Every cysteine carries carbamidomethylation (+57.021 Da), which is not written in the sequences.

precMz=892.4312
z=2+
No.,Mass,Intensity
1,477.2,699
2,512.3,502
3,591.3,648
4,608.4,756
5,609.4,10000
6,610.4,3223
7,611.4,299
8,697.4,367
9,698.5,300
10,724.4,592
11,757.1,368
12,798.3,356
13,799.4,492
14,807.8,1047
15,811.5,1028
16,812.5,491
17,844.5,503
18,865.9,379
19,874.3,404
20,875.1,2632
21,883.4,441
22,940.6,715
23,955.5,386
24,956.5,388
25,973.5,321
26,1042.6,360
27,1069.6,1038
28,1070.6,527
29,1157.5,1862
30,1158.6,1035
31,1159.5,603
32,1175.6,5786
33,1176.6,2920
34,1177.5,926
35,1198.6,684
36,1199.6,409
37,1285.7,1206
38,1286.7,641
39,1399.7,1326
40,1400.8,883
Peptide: VATLNSEEESDPPTYK(+4), 99%
Modified residues: a SILAC label on K16; Calculated mass: 1782.8461 Da; Precursor error: +1.0 ppm; Cleavages seen: 11 of 15; Organism: Homo sapiens; Neutral mass: 1782.848 Da; Order not shown by the fragments: V1-A2, P13-K16
Interpreted peaks: y4 at 512.3, y5 at 609.4, y5 isotope at 610.4, b7-18 at 697.4, y6 at 724.4, y13^2+ at 757.1, y14^2+ at 807.8, y7 at 811.5, y7 isotope at 812.5, b8 at 844.5, prec-18^2+ at 883.4, y8 at 940.6, b9-18 at 955.5, b9-17 at 956.5, b9 at 973.5, b10-18 at 1042.6, y9 at 1069.6, y9 isotope at 1070.6, b11-18 at 1157.5, b11 at 1175.6, b11 isotope at 1176.6, y10 at 1198.6, y10 isotope at 1199.6, y11 at 1285.7, y11 isotope at 1286.7, y12 at 1399.7, y12 isotope at 1400.8

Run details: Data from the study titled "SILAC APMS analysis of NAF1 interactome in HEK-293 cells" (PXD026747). Taxonomy: Homo sapiens. Affinity purification of GFP-tagged H/ACA RNP proteins (NAF1, NHP2, GAR1) from inducible HEK293 cells with SILAC labelling against control cells without the tagged protein. The aim is to map the interactome and the assembly intermediates of box H/ACA RNPs. Recorded for this sample: strain: Flp-In T-REx 293; material: cells; time: 3 h induction. Digestion: trypsin. Data acquired on LTQ Orbitrap Elite. Fragment masses are of low resolution, good to about 0.5 m/z.